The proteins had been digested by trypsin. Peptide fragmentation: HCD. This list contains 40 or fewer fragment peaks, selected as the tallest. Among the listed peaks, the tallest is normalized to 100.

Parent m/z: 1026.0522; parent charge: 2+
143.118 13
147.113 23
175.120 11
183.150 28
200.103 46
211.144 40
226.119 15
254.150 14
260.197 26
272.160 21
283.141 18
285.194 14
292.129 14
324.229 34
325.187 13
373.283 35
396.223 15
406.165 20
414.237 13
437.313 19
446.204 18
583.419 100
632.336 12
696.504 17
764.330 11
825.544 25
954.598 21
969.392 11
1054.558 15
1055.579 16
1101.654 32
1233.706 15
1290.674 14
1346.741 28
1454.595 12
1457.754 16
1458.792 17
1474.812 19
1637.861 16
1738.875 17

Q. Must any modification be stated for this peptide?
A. Negative.

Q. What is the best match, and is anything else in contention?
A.
#1 AAGLTYQNMFEELPIIIK, near certain, 99%

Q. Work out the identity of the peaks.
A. 147.11 is y1, 183.15 is int(LP-CO), 200.10 is b3, 211.14 is int(LP), 254.15 is int(GLT-H2O), 260.20 is y2, 272.16 is int(GLT), 292.13 is int(YQ), 324.23 is int(LPI), 373.28 is y3, 396.22 is b5-H2O, 406.17 is int(FEE), 414.24 is b5, 437.31 is int(LPII), 583.42 is y5, 696.50 is y6, 825.54 is y7, 954.60 is y8, 1101.65 is y9, 1346.74 is y11, 1474.81 is y12, 1637.86 is y13

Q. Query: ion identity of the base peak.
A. The signal at m/z 583.419 corresponds to y5, namely the last 5 residues (PIIIK), charge 1+.